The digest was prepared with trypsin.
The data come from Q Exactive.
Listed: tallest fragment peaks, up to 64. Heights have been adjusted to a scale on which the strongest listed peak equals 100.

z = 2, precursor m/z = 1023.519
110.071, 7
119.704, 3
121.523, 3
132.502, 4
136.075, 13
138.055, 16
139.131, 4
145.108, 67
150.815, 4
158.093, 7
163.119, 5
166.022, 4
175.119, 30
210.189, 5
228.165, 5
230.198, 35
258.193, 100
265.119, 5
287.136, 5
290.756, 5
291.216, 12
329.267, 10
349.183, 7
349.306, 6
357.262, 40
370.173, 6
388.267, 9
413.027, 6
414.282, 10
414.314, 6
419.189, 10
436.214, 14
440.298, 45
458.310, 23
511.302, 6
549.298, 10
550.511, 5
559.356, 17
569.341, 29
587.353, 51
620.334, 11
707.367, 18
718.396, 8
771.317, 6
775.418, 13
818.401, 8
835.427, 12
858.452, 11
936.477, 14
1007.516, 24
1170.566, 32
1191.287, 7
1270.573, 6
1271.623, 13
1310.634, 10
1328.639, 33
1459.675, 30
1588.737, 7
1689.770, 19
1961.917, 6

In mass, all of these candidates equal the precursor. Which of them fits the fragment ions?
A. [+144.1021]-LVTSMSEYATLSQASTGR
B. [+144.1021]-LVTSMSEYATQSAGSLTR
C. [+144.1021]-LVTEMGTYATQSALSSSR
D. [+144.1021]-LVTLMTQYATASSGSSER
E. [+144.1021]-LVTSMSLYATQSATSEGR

C - [+144.1021]-LVTEMGTYATQSALSSSR.

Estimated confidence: firm, 99%
Labelled peaks: imm. Y at 136.08, whole tag at 145.11, y(1)-NH3 at 158.09, y(1) at 175.12, a(1) at 230.20, b(1) at 258.19, int TY at 265.12, int QSA at 287.14, a(2) at 329.27, y(3) at 349.18, b(2) at 357.26, y(4)-NH3 at 419.19, y(4) at 436.21, b(3)-H2O at 440.30, b(3) at 458.31, y(5) at 549.30, a(4) at 559.36, b(4)-H2O at 569.34, b(4) at 587.35, y(6) at 620.33, y(7) at 707.37, b(5) at 718.40, b(6) at 775.42, y(8)-NH3 at 818.40, y(8) at 835.43, b(7)-H2O at 858.45, y(9) at 936.48, y(10) at 1007.52, y(11) at 1170.57, y(12) at 1271.62, y(13)-H2O at 1310.63, y(13) at 1328.64, y(14) at 1459.68, y(15) at 1588.74, y(16) at 1689.77